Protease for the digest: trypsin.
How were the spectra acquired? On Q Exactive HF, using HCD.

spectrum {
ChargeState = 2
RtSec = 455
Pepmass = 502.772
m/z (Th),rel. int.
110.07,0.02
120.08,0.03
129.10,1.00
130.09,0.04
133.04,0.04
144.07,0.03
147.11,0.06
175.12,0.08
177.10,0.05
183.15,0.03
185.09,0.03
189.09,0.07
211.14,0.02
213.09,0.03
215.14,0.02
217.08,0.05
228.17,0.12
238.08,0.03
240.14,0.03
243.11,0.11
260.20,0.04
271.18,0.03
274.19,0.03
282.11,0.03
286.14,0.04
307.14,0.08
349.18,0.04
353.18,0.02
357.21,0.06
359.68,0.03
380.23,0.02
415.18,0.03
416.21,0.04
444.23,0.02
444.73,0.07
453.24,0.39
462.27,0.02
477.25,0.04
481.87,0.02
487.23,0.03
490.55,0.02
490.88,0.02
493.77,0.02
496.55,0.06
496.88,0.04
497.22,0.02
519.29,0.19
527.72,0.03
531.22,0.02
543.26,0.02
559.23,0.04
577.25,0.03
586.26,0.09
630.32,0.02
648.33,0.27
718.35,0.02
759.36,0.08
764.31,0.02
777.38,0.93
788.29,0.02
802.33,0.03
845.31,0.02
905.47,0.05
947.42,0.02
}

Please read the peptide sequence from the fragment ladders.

The precursor appears at m/z 502.772 with charge 2+; its neutral mass is 1003.529 Da.

y ladder (C-terminus first), start = water + proton (19.018):
y1 175.12: +156.10 = R
y3 349.18: +174.06 = a mass that would fit S + S
y4 462.27: +113.09 = L/I
y5 519.29: +57.02 = G
y6 648.33: +129.04 = E
y7 777.38: +129.05 = E
y8 905.47: +128.09 = K
Interval from the last y ion to the full peptide (MH+): 99.07 = V

b ions read from the N-terminal end; the starting point is a proton (1.007):
b2 228.17: +227.16 = a gap, perhaps K + V
b3 357.21: +129.04 = E

So far the sequence reads VKEEGL[174.06 Da]R, with masses in place of the unread parts. L is written for L/I.

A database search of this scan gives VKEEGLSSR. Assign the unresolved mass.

SS weighs 174.064, for the gap of 174.06.
Peptide mass: 1003.530 Da (calculated).

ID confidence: 99%
Fragment assignments:
175.12,y1
349.18,y3
462.27,y4
519.29,y5
648.33,y6
777.38,y7
905.47,y8
453.24,y8++
228.17,b2
357.21,b3
630.32,y6-H2O
759.36,y7-H2O
444.23,y8-H2O++
444.73,y8-NH3++
211.14,b2-NH3
493.77,prec-H2O++